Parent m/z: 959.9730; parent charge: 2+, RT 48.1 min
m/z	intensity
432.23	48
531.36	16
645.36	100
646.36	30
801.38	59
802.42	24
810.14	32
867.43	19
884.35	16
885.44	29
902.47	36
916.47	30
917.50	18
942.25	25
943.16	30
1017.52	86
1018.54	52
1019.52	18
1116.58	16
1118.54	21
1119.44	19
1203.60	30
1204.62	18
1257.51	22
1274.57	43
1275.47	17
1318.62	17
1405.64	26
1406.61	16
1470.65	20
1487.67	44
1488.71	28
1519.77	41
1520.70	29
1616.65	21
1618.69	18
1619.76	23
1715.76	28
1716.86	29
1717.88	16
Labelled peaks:
- y4+, 432.23
- y5+ +V, 531.36
- y6+ +N, 645.36
- y8+ +GV, 801.38
- y9+ +D, 916.47
- y10+ +T, 1017.52
- y11+ +V, 1116.58
- y12+ +S, 1203.60
- y13+ +D, 1318.62
- y14+ +S, 1405.64
- y15+ +N, 1519.77
- y16+ +V, 1618.69
- y16++, 810.14
- y17+ +V, 1717.88
- b9+, 902.47
- b11+ +TD, 1118.54
- b13+ +GV, 1274.57
- b15+ +NV, 1487.67
- b16+ +E, 1616.65
- b17+ +V, 1715.76
- b9-H2O+, 884.35
- b9-NH3+, 885.44
- b13-NH3+, 1257.51
- b15-NH3+, 1470.65
- y6+ M+1, 646.36
- y8+ M+1, 802.42
- y9+ M+1, 917.50
- y10+ M+1, 1018.54
- b11+ M+1, 1119.44
- y12+ M+1, 1204.62
- b13+ M+1, 1275.47
- y14+ M+1, 1406.61
- b15+ M+1, 1488.71
- y15+ M+1, 1520.70
- b17+ M+1, 1716.86
Proposed sequence: NSVVNSDSVTDGVNVEVGK - confident, 99%
PTMs: none
Precursor error: +1.8 ppm
Matched intensity: 90%
Precursor neutral mass: 1917.931 Da
Order not fixed by the main ion series: N1-S2, G12-V13, G18-K19

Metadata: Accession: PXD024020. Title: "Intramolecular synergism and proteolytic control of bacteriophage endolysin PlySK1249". The study covers Streptococcus agalactiae FSL S3-026 and Streptococcus dysgalactiae subsp. equisimilis SK1249. Protein cleavage by trypsin. Fragments were measured at unit resolution, so match them within 0.5 m/z.